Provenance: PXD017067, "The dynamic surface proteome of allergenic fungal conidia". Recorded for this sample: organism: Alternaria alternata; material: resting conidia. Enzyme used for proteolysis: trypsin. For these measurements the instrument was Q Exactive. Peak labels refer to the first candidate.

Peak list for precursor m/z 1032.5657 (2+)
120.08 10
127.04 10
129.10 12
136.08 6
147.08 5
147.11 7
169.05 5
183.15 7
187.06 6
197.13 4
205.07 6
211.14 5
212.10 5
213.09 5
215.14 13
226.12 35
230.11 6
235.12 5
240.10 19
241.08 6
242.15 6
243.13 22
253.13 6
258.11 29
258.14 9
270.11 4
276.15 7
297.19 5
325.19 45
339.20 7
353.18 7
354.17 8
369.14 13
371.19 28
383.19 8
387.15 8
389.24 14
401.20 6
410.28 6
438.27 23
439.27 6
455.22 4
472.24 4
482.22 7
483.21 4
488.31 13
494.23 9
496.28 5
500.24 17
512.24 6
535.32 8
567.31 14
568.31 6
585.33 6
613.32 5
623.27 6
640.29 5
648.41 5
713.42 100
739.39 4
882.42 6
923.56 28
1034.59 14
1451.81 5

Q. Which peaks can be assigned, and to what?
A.
y1: 147.11
y2: 276.15
y3: 389.24
y4: 488.31
y6: 713.42
y8: 923.56
y13: 1451.81
b2: 243.13
b3: 371.19
b4: 500.24
b5: 613.32
y1-H2O: 129.10
y2-H2O: 258.14
y9-NH3: 1034.59
b3-H2O: 353.18
b3-NH3: 354.17
b4-H2O: 482.22
b4-NH3: 483.21
b8-H2O: 882.42
a2: 215.14
a4: 472.24
a5: 585.33
internal-PI-CO: 183.15
internal-PI: 211.14
internal-QP: 226.12
internal-EQ-CO: 230.11
internal-EQ-H2O: 240.10
internal-IQ: 242.15
internal-EQ: 258.11
internal-PQV: 325.19
internal-IQP: 339.20
internal-EQE-H2O: 369.14
internal-EQE: 387.15
internal-ELGT: 401.20
internal-IPQV: 438.27
internal-PIPQV: 535.32
internal-PQVIE: 567.31
internal-PIPQVI: 648.41

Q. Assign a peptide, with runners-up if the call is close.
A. IEQELGTEIQPIPQVIEK (99%)